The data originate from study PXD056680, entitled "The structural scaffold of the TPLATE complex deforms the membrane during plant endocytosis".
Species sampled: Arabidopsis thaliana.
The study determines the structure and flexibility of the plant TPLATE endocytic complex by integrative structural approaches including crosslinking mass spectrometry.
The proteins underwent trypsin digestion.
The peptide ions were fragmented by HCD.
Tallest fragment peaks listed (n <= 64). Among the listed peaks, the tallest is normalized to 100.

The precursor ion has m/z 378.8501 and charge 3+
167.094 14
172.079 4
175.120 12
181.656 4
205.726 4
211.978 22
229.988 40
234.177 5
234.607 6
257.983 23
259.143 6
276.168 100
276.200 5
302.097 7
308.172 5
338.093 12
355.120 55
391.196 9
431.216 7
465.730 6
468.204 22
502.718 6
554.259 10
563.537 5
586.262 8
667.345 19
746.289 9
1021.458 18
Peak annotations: y1 +R 175.120, y2 +T 276.168, y3 +D 391.196, y4 +Y 554.259, y5 +I 667.345, y6++ +H(+57.02) 431.216, y7 +C(+57.02) 1021.458, b3 +LC(+57.02)H(+57.02) 468.204, b3++ 234.607, y2-NH3 259.143, y7-NH3++ 502.718, int(H(+57.02)I) 308.172, int(C(+57.02)H(+57.02)) 355.120, int(H(+57.02)IYD) 586.262
Candidate: LC(+57.02)H(+57.02)IYDTR (prob. 85%) or none of these (prob. 15%)
Modified residues: carbamidomethylation on C2 and carbamidomethylation on H3; Calculated monoisotopic mass: 1133.5288 Da; Precursor error: -0.3 ppm; Bonds covered: 7 of 7; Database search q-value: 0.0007; Measured neutral mass: 1133.528 Da; Residues the ladder does not order: none